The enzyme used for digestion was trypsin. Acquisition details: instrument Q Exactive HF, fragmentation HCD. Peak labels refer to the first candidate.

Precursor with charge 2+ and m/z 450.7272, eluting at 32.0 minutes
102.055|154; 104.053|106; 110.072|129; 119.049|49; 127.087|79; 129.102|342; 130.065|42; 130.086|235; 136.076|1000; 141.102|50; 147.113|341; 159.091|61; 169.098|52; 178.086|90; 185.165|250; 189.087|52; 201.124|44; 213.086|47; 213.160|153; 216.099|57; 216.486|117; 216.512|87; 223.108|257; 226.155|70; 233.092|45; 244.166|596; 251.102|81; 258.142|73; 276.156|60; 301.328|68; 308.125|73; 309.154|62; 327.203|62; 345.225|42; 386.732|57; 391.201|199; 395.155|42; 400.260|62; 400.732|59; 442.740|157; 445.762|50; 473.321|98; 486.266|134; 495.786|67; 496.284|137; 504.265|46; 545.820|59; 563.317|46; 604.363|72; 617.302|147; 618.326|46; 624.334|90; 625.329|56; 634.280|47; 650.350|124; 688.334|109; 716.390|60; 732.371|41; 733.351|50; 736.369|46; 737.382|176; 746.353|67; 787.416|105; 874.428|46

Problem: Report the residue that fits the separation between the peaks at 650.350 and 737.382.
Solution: The match is serine (S): gap 87.032, residue mass 87.032.

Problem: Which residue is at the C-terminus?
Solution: K (lysine).

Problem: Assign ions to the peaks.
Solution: 129.10 = y1-H2O | 130.09 = y1-NH3 | 136.08 = Imm-Y | 147.11 = y1 | 223.11 = a2 | 226.16 = y2-H2O | 233.09 = b2-H2O | 244.17 = y2 | 251.10 = b2 | 308.13 = int. SYG | 395.16 = int. SSYG | 400.26 = y4 | 563.32 = y5 | 650.35 = y6 | 737.38 = y7

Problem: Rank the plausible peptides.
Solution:
1. YSSYGVPK, 99%
Likely co-fragmented peptide: LRSEMEMGLRK, 3+, precursor 450.57. Ions: 473.32 = y4 | 486.27 = b4 | 604.36 = y5 | 746.35 = b6